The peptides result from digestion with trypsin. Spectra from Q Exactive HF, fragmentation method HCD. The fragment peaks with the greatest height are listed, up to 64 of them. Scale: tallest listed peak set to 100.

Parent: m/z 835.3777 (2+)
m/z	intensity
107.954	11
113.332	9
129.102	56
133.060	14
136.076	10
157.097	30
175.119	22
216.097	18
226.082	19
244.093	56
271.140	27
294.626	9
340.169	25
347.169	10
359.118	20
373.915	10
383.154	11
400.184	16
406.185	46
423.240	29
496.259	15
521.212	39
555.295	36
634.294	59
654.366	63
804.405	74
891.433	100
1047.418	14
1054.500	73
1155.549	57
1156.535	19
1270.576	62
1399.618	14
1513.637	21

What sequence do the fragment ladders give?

Precursor (2+) at m/z 835.3777: neutral mass 1668.741 Da.

Stepping through the y ions from the C-terminus, beginning from water plus a proton (19.018):
y1 175.119: +156.101 = R
y3 406.185: +231.066 = perhaps A + C(+57.02) (order unknown)
y4 521.212: +115.027 = D
y5 634.294: +113.082 = L/I
y7 804.405: +170.111 = perhaps A + V, or G + L/I (order unknown)
y8 891.433: +87.028 = S
y9 1054.500: +163.067 = Y
y10 1155.549: +101.049 = T
y11 1270.576: +115.027 = D
y12 1399.618: +129.042 = E
Remainder from the last y ion to MH+: 270.13 = perhaps N + R (order unknown)

Stepping through the b ions from the N-terminus, beginning from a proton (1.007):
b 157.097: +156.090 = perhaps R, or G + V (order unknown)
b 271.140: +114.043 = N
b 400.184: +129.044 = E

Together the steps give <gap 156.090>NEDTYS<gap 170.111>LD<gap 231.066>R, with each open stretch written as its mass. L = Leu or Ile.

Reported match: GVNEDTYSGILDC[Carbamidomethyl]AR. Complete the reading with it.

156.090 Da is GV, whose residues add up to 156.090.
170.111 Da is GI, whose residues add up to 170.106.
231.066 Da is C[Carbamidomethyl]A, whose residues add up to 231.068.
Whole peptide: calculated 1668.741 Da, measured 1668.741.

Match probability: 99%
Annotation:
- y8, 891.433
- y7, 804.405
- y9, 1054.500
- y11, 1270.576
- y5, 634.294
- y10, 1155.549
- internal NE, 244.093
- a2, 129.102
- y3, 406.185
- y4, 521.212
- b2, 157.097
- b3, 271.140
- y1, 175.119
- y13, 1513.637
- internal NED, 359.118
- internal NE-18, 226.082
- internal NE-28, 216.097
- b4, 400.184
- y12, 1399.618
- b4-17, 383.154
- immonium Y, 136.076